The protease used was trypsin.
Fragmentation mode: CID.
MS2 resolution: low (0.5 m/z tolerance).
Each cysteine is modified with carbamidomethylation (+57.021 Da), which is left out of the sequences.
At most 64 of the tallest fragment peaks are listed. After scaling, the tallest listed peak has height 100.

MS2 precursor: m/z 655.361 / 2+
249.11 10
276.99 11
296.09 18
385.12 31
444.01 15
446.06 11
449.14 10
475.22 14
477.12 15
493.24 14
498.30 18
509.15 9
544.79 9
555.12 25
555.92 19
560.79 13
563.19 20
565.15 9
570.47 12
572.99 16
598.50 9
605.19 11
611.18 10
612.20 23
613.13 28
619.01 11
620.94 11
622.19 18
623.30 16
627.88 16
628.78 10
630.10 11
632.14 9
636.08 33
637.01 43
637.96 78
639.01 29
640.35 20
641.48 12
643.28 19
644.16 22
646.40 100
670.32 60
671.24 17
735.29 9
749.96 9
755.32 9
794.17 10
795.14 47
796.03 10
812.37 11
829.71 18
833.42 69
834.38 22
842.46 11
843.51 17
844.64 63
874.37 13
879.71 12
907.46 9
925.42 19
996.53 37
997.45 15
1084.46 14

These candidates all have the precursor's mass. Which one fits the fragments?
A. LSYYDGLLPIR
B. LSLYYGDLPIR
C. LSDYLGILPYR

Candidate B, LSLYYGDLPIR.

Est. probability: 0.99
Annotation: 385.12 y3+, 498.30 y4+, 670.32 y6+, 833.42 y7+, 996.53 y8+, 477.12 b4+, 640.35 b5+, 812.37 b7+, 925.42 b8+, 296.09 b3-H2O+, 622.19 b5-H2O+, 907.46 b8-H2O+, 449.14 a4+, 646.40 precursor-H2O++, 671.24 y6+ iso1, 834.38 y7+ iso1, 997.45 y8+ iso1